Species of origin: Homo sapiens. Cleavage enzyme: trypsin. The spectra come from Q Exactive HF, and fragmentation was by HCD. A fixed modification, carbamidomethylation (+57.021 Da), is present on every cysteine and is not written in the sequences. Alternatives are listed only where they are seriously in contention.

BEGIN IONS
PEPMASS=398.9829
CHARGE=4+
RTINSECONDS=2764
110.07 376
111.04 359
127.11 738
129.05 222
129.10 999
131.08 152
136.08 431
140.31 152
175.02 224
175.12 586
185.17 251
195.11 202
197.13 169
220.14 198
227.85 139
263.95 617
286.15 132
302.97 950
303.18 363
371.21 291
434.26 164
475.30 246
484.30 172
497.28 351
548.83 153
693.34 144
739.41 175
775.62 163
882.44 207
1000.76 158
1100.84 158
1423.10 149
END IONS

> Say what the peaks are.
y1 +R (175.12), y2 +Q (303.18), y4 +PP (497.28), y6 +LE (739.41), y7^2+ +K (434.26), b3 +KNQ (371.21), b4 +I (484.30), b9^2+ (548.83), y2-NH3 (286.15), b8-H2O^2+ (475.30)

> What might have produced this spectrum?
KNQIEIKLEPPQR
Conf.: near certain